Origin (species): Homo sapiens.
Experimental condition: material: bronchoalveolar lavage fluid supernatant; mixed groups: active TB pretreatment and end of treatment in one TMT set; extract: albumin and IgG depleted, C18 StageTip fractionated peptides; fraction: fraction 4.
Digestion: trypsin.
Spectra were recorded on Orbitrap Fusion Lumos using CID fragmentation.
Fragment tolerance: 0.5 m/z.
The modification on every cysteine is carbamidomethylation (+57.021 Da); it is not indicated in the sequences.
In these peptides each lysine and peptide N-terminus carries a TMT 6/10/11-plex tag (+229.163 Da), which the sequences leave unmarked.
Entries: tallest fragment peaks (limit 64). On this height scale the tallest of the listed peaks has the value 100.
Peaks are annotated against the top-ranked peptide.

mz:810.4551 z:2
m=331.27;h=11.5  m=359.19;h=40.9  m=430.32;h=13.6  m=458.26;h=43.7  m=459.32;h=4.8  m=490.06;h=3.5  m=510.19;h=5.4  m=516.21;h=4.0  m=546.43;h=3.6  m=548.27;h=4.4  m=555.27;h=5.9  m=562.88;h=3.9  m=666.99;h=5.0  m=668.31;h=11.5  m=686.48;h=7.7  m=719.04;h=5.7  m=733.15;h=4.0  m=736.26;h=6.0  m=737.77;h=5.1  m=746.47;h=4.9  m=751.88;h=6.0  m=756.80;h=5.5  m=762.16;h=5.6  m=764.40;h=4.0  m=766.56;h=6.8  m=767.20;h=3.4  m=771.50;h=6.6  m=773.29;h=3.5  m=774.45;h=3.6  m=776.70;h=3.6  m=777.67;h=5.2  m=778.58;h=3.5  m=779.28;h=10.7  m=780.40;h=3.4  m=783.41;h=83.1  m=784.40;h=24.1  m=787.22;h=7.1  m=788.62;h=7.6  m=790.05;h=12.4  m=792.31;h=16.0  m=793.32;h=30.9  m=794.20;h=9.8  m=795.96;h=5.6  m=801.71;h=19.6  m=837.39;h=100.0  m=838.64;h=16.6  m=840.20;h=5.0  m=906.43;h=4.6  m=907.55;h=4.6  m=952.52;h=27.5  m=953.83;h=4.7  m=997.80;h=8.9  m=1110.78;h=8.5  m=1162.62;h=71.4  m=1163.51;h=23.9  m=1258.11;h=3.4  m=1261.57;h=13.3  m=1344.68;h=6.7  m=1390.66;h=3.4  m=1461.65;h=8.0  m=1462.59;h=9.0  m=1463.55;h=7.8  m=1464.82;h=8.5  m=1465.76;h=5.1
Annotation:
ion	m/z
y4	510.19
y6 +II	736.26
y7 +T	837.39
y8 +N[+0.9840]	952.52
y10 +PL	1162.62
y11 +V	1261.57
b1 +E	359.19
b2 +V	458.26
b3 +P	555.27
b4 +L	668.31
b5 +N[+0.9840]	783.41
b7 +TI	997.80
b8 +I	1110.78
b5-NH3	766.56
a1	331.27
a2	430.32
p-H2O²⁺	801.71
b2 isotope	459.32
b5 isotope	784.40
y10 isotope	1163.51
Peptide: EVPLN[+0.9840]TIIFMGR
How sure: secure, 99%
Modifications: deamidation on N5 | Calculated mass: 1618.8956 Da | Mass error: +0.1 ppm | Bonds covered: 8 of 11 | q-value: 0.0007 | Taxon: Homo sapiens | Neutral mass: 1618.896 Da | Order taken from the database: F9-R12